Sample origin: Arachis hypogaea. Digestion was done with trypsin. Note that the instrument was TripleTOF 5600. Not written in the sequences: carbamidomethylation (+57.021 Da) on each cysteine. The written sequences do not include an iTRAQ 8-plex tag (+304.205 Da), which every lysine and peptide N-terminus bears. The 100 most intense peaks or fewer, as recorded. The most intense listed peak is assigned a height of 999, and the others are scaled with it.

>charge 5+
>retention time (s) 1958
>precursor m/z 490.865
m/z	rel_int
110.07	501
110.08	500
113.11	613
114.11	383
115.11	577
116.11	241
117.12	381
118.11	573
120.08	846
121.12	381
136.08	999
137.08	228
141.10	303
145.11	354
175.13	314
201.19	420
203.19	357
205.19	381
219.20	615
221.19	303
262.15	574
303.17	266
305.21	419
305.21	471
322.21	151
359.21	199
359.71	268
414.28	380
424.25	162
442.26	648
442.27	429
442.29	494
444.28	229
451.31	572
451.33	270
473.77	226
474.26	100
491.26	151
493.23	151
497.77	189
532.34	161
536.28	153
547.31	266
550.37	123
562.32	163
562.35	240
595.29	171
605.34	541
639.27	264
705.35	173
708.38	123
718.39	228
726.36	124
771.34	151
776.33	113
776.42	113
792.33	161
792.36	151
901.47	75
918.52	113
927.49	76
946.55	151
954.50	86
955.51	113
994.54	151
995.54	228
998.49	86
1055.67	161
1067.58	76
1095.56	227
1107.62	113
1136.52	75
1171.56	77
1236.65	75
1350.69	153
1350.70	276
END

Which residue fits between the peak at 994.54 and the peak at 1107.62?
The match is leucine or isoleucine (L/I): gap 113.08, residue mass 113.08.

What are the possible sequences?
HYIFELENHLAEAQK
Conf.: 0.99
Other contenders: none in contention

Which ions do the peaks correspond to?
immonium H (110.07), tag reporter (113.11), tag reporter (114.11), tag reporter (115.11), tag reporter (116.11), tag reporter (117.12), tag reporter (118.11), immonium Y (136.08), immonium Y iso1 (137.08), b2(2+) (303.17), whole tag (305.21), b3(2+) (359.71), a1 (414.28), b1 (442.27), y1 (451.31), y6-NH3(2+) (473.77), b5(2+) (497.77), y2-NH3 (562.35), b2 (605.34), b13-H2O(2+) (927.49), y6-NH3 (946.55), b5 (994.54), b6 (1107.62), b7 (1236.65), b8 (1350.70)

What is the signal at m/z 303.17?
The peak at m/z 303.17 belongs to b2(2+), i.e. the first 2 residues (HY), charge 2+.

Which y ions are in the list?
y1.